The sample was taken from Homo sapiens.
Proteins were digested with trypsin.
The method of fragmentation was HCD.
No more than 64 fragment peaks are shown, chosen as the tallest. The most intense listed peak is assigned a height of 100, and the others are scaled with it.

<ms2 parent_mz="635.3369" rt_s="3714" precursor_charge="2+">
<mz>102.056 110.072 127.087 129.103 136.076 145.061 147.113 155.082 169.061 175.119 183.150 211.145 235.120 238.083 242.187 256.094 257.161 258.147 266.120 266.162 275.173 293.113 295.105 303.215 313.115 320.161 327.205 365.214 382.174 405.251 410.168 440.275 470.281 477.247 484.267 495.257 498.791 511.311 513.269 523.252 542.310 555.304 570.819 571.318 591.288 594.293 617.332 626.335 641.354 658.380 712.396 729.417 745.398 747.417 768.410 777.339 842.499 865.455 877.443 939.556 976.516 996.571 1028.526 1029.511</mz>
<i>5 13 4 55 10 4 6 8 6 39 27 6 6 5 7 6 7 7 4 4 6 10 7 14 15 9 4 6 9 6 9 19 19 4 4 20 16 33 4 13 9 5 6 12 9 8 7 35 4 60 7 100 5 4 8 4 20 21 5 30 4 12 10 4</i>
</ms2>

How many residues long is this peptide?
Peptide length = 12 residues.

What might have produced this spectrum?
#1 EGSGPIAFAHKR (prob. 99%)

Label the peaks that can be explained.
y6 729.417; y5 658.380; y1 175.119; p-H2O^2 626.335; y4 511.311; y8 939.556; int(PI-CO) 183.150; y7 842.499; y3 440.275; y8^2 470.281; y9^2 498.791; b4-H2O 313.115; y2 303.215; b6-H2O 523.252; H immonium 110.072; y9 996.571; y10^2 542.310; b5-H2O 410.168; int(GP) 155.082; b7-H2O 594.293; y6-NH3 712.396; y11^2 570.819; b2-H2O 169.061; int(PI) 211.145; y6^2 365.214; b3-H2O 256.094; a1 102.056; int(GP-CO) 127.087; int(GS) 145.061; int(HK) 266.162; int(FAHK) 484.267; y5-NH3 641.354

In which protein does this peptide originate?
Dual specificity protein phosphatase 12 (DUSP12, Q9UNI6), residues 239 to 250.

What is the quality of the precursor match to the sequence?
Expected m/z 635.3386; deviation -2.6 ppm.